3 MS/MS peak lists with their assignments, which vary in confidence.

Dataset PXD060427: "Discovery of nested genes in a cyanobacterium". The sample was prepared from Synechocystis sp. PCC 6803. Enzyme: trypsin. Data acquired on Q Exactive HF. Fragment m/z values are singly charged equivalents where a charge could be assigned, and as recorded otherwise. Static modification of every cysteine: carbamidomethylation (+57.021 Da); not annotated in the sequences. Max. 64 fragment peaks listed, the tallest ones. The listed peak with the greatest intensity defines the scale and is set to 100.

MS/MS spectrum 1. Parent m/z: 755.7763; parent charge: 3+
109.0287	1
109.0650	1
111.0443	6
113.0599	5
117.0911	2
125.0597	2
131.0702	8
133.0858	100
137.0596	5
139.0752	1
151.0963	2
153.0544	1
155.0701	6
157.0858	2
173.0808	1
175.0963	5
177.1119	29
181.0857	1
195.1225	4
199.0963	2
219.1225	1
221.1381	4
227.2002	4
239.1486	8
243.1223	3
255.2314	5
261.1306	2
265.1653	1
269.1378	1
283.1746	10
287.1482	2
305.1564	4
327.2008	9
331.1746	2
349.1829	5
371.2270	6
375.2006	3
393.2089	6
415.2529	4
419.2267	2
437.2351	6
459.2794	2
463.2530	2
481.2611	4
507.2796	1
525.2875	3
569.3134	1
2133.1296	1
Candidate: unknown

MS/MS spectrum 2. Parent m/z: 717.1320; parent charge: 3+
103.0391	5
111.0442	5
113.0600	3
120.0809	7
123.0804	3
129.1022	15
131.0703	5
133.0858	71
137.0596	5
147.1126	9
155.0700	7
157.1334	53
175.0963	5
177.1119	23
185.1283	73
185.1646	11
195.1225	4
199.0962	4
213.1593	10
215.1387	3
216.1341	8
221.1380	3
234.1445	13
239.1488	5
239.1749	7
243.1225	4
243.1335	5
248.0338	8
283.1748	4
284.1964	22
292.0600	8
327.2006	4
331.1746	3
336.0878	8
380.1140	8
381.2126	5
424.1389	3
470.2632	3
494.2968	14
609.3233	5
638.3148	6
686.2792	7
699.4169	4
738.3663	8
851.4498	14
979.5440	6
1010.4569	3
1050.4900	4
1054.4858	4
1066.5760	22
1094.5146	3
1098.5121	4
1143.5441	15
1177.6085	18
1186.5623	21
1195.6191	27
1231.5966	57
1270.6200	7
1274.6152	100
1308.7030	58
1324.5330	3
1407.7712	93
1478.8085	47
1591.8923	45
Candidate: none found

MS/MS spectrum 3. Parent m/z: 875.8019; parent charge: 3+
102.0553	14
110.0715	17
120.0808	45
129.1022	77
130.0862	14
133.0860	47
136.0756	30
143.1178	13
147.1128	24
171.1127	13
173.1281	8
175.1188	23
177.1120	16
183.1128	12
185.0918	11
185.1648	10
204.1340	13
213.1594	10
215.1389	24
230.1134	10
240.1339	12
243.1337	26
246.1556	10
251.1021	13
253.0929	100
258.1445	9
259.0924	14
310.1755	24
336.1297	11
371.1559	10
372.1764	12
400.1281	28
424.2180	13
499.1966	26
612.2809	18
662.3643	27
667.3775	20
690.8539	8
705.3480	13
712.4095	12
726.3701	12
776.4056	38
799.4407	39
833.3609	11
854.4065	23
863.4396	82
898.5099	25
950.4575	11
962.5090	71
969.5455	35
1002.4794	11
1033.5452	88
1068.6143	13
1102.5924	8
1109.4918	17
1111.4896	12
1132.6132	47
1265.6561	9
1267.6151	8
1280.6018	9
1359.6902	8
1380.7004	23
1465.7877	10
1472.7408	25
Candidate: IEKPQAIDNLEEIVAVSNGIM(ox)VAR (prob. 90%)
Identified fragments:
m/z 102.0553: imm. E
m/z 175.1188: y1
m/z 177.1120: b3-H2O^2
m/z 215.1389: a2
m/z 240.1339: int. AVS-H2O
m/z 243.1337: b2
m/z 246.1556: y2
m/z 258.1445: int. AVS
m/z 372.1764: int. LEE
m/z 662.3643: y6
m/z 667.3775: b6
m/z 690.8539: b12^2
m/z 712.4095: y7-CH4SO
m/z 776.4056: y7
m/z 799.4407: y8-CH4SO
m/z 863.4396: y8
m/z 898.5099: y9-CH4SO
m/z 962.5090: y9
m/z 969.5455: y10-CH4SO
m/z 1033.5452: y10
m/z 1068.6143: y11-CH4SO
m/z 1132.6132: y11
m/z 1380.7004: b12